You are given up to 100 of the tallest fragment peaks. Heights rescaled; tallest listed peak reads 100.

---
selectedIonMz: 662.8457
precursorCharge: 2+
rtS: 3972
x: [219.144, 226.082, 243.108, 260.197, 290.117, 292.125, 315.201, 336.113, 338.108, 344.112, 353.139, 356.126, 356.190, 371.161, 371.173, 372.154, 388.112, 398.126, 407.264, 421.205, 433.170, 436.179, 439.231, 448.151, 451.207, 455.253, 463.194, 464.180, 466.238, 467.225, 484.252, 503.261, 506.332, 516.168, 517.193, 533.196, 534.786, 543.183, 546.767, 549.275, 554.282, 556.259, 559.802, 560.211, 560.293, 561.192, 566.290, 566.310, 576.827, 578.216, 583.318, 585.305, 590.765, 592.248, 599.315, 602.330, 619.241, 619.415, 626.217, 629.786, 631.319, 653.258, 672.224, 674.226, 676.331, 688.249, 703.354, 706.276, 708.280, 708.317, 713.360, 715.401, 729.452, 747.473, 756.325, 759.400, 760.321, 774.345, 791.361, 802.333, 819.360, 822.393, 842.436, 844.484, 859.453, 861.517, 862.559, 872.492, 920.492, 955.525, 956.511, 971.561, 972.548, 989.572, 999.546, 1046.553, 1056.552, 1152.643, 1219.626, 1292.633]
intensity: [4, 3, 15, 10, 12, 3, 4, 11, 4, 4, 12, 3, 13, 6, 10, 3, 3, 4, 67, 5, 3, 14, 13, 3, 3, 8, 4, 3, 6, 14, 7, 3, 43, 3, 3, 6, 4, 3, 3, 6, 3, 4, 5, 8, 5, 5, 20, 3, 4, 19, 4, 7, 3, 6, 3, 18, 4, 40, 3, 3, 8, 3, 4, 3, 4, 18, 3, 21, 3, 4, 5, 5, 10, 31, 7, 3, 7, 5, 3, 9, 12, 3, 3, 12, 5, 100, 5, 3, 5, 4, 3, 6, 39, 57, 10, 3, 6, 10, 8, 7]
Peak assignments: 260.197 (y_2 +LK), 407.264 (y_3 +F), 506.332 (y_4 +V), 619.415 (y_5 +L), 747.473 (y_6 +Q), 861.517 (y_7 +N), 989.572 (y_8 +Q), 1152.643 (y_9 +Y), 576.827 (y_9++), 464.180 (b_4), 578.216 (b_5 +N), 706.276 (b_6 +Q), 819.360 (b_7 +L), 844.484 (y_7-NH3), 972.548 (y_8-NH3), 560.211 (b_5-H2O), 561.192 (b_5-NH3), 802.333 (b_7-NH3), 436.179 (a_4), 791.361 (a_7), 243.108 (internal QN), 356.190 (internal NQL), 463.194 (internal GYQN), 484.252 (internal QNQL)
Proposed sequence: DGYQNQLVFLK - very high, 99%
Modifications: none | Explained intensity: 56% | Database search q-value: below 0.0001 | Protein: Complement C3-like (LOC116042833, A0A8C9X1I5) | Neutral mass: 1323.677 Da

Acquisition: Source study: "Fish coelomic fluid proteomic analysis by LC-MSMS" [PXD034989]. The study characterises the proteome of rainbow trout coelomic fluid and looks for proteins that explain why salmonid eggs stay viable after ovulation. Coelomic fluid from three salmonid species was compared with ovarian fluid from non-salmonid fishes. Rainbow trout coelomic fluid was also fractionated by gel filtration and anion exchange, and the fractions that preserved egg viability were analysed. Protein cleavage by trypsin. The peptides were measured on timsTOF Pro.